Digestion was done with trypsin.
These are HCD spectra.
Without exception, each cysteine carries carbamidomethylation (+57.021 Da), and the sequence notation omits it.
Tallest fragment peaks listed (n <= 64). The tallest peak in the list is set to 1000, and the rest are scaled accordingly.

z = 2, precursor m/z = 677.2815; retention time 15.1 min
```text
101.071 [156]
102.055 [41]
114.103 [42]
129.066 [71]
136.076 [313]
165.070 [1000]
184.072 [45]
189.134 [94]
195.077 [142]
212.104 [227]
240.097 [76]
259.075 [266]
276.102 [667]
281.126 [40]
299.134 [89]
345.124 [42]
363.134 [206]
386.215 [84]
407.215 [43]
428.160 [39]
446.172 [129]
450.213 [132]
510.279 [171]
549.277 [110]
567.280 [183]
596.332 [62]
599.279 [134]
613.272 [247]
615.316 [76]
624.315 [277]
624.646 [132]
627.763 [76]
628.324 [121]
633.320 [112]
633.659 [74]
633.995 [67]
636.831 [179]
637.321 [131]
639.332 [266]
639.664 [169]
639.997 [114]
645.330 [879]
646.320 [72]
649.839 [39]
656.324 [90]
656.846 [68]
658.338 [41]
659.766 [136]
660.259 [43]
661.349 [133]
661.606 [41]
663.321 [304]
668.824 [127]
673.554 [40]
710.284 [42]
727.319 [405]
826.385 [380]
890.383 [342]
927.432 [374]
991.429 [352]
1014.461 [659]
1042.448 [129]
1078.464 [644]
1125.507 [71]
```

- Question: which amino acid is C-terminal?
  Residue: arginine (R).

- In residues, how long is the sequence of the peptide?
  10 residues long.

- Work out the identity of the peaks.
  y1 (189.134), y3 (450.213), y4 (613.272), y5 (727.319), y6 (890.383), y7 (991.429), y8 (1078.464), b2 (276.102), b3 (363.134), y3-CH4SO (386.215), y4-CH4SO (549.277), y5-CH4SO (663.321), y6-CH4SO (826.385), y7-CH4SO (927.432), y8-CH4SO (1014.461), b2-CH4SO (212.104), b2-NH3 (259.075), b3-CH4SO (299.134), b3-H2O (345.124), b4-H2O (446.172), immonium Q (101.071), immonium Y (136.076)

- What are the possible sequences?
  {"M(+15.99)QSTYNYNM(+15.99)R(+14.02)": "99%"}

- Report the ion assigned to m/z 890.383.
  At m/z 890.383: y6, corresponding to the last 6 residues (YNYNMR), charge 1+.

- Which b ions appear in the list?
  b2 and b3.

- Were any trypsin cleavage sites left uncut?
  Missed sites: 0.